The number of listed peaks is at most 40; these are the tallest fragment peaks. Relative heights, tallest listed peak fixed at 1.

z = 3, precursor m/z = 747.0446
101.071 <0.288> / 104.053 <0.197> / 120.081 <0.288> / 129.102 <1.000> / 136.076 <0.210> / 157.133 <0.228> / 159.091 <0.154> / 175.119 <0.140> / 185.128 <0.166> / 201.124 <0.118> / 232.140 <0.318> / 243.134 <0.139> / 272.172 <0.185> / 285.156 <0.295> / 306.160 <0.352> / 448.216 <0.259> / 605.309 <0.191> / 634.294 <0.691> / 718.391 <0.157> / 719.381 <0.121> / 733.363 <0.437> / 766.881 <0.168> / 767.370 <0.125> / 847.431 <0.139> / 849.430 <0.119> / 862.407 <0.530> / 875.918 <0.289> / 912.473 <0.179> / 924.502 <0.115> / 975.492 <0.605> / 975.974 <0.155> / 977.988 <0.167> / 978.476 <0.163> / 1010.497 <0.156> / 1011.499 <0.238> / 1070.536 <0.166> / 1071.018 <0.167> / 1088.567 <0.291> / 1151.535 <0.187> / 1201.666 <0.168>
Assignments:
| m/z | ion |
|---|---|
| 175.12 | y(1) |
| 232.14 | y(2) |
| 448.22 | y(4) |
| 634.29 | y(5) |
| 733.36 | y(6) |
| 862.41 | y(7) |
| 975.49 | y(8) |
| 1088.57 | y(9) |
| 1201.67 | y(10) |
| 912.47 | y(15)++ |
| 977.99 | y(16)++ |
| 1070.54 | y(18)++ |
| 285.16 | b(3) |
| 1151.54 | b(10) |
| 129.10 | a(2) |
| 243.13 | int(LE) |
| 101.07 | immonium Q |
| 104.05 | immonium M |
| 136.08 | immonium Y |
| 159.09 | immonium W |
Candidates, best first:
1. VGQMTDYDKLILEVWTDGR (confident)
Chemical formula: C99H155N25O32S
Theoretical neutral mass: 2238.0991 Da
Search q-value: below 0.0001
Protein match: DNA-directed RNA polymerase subunit alpha (rpoA, B2UL53)
Observed mass: 2238.112 Da
Stretches of unproven order: G2-Q3, T5-K9, T16-D17

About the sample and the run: Species of origin: Akkermansia muciniphila ATCC BAA-835. Conditions of this sample: strain: MucT (ATCC BAA-835); material: cells; medium: basal medium; treatment: vehicle control; time: 12 h. For digestion, trypsin was used. Fragmentation: HCD; instrument: Orbitrap Exploris 480.